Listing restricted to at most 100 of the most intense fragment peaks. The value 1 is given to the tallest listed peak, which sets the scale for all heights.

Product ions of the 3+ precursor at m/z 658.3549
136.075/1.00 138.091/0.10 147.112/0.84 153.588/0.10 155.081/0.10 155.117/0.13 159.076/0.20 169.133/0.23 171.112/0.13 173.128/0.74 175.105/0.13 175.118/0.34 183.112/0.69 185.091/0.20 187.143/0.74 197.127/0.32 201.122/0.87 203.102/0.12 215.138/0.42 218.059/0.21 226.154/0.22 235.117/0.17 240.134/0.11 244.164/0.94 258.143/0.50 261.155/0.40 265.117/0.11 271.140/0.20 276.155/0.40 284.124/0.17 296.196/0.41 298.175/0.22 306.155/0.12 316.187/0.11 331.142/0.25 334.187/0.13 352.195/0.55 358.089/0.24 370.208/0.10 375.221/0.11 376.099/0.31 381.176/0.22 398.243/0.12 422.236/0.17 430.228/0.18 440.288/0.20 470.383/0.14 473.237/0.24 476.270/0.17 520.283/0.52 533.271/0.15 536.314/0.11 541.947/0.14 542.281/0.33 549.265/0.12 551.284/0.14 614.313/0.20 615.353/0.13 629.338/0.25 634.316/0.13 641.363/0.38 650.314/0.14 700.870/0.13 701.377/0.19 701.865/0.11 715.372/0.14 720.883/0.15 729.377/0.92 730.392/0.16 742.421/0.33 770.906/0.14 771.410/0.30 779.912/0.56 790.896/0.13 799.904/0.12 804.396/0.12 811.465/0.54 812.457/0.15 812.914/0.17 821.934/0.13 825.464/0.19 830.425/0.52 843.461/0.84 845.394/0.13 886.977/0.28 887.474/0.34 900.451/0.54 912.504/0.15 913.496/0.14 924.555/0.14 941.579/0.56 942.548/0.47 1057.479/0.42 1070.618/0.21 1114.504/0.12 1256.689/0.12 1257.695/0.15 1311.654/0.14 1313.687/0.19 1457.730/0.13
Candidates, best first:
* VTLTTGSGGEEPLRVTVEK (0.99)
Mods: none
Formula: C84H145N23O31
Calculated monoisotopic mass: 1972.0477 Da
Precursor mass error: -2.4 ppm
Intensity explained: 35%
Bond coverage: 13 of 18
Taxon: Nitrospira moscoviensis
Order not shown by the fragments: V1-T2, G9-E10, P12-V15
Peak identities: y1 +K 147.112, y2 +E 276.155, y3 +V 375.221, y4 +T 476.270, y8 941.579, y9 +E 1070.618, y11 +GE 1256.689, y12 +G 1313.687, y13²⁺ +S 700.870, y14²⁺ +G 729.377, y15²⁺ +T 779.912, y16²⁺ +T 830.425, y17²⁺ +L 886.977, b2 +VT 201.122, y2-H2O 258.143, y8-NH3 924.555, y14-NH3²⁺ 720.883, y15-H2O²⁺ 770.906, b2-H2O 183.112, b3-H2O 296.196, a2 173.128, int(TLT-H2O) 298.175, int(TLT) 316.187, y13²⁺ 13C 701.377, y17²⁺ 13C 887.474, y11 13C 1257.695
Probable co-eluting peptide: TIHPAPPGEYTGLSNPVPK, 3+, precursor 659.01. Ions: b2 215.138, y2 244.164, b3 352.195, y4 440.288, b5 520.283, y6 641.363, b8 771.410, y8 811.465, b9 900.451

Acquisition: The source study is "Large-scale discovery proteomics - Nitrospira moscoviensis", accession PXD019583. Sample source (organism): Nitrospira moscoviensis. Recorded for this sample: run type: fraction series; strain: M-1; genome: NZ_CP011801.1; material: cells; medium: NOB mineral salts medium with nitrite; setting: membrane bioreactor, steady state; extract: soluble protein fraction, high pH reversed-phase fractionated; fraction: high pH fraction 4. The proteins underwent trypsin digestion. Acquisition was done on Q Exactive.